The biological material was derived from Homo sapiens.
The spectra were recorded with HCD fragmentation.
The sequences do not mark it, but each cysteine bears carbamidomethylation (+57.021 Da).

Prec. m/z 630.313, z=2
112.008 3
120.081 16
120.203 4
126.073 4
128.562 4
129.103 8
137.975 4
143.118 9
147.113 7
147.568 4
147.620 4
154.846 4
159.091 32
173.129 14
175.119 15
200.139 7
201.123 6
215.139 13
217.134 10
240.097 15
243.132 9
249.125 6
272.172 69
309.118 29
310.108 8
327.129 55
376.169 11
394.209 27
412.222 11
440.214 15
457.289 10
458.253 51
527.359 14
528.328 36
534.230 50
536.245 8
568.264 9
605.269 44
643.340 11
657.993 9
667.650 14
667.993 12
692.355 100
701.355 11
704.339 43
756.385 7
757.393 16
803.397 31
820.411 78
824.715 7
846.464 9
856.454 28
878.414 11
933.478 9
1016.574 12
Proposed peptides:
- [Gln->pyro-Glu]-QQSLQSFWPR (very strong, 99%)
PTMs: cyclisation to pyroglutamate on the N-terminus | Chemical formula: C58H82N16O16 | Share of listed intensity explained: 54% | Protein's organism: Homo sapiens | Order not shown by the fragments: Q1-Q2, S6-F7
Identified fragments: 120.081 = imm(F) | 159.091 = imm(W) | 173.129 = internal-SL-CO | 175.119 = y1 | 201.123 = internal-SL | 240.097 = b2 | 272.172 = y2 | 309.118 = b3-H2O | 310.108 = b3-NH3 | 327.129 = b3 | 412.222 = a4 | 440.214 = b4 | 458.253 = y3 | 568.264 = b5 | 692.355 = y5 | 803.397 = y6-NH3 | 820.411 = y6 | 933.478 = y7